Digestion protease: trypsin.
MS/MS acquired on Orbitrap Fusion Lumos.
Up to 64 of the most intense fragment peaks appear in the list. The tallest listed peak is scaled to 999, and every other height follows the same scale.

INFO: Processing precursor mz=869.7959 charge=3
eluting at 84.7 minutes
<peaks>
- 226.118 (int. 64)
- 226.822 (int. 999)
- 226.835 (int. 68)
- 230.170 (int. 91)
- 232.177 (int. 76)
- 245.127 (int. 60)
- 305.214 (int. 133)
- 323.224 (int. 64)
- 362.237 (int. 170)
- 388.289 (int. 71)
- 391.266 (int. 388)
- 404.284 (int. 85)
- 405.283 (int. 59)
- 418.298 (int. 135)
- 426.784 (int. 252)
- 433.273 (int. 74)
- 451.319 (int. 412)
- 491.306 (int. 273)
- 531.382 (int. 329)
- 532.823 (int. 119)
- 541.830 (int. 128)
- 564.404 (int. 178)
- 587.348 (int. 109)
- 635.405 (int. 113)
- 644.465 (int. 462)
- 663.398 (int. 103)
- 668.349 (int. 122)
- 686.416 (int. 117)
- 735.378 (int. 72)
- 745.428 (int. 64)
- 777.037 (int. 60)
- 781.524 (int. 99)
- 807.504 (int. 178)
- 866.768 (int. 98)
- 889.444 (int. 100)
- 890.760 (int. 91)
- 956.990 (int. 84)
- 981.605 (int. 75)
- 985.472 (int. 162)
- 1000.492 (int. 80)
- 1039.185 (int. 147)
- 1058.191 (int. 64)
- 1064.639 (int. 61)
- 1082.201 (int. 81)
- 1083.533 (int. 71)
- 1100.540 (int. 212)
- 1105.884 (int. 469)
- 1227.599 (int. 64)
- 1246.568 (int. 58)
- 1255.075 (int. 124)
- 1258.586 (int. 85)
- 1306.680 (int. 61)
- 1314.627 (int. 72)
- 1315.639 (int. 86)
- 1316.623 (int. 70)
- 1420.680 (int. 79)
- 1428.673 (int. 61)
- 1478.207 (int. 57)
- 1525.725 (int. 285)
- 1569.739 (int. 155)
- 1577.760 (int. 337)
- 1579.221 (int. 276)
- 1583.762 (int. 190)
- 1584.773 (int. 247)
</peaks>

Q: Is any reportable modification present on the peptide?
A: Reportable modification: yes; a TMTpro tag on the N-terminus.

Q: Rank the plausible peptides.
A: [+304.2071]-LLIHAETPNSLESYFQEVGR
Estimated probability: 99%

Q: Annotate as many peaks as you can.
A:
ion	m/z
tag ion	305.214
b(4)(2+)	391.266
b(1)	418.298
b(5)(2+)	426.784
b(6)(2+)	491.306
b(2)	531.382
b(7)-H2O(2+)	532.823
b(7)(2+)	541.830
b(3)	644.465
y(6)	735.378
b(4)	781.524
b(6)	981.605
y(8)	985.472
b(7)-H2O	1064.639
y(10)	1227.599
y(11)	1314.627
y(11) M+1	1315.639
y(12)	1428.673
y(13)	1525.725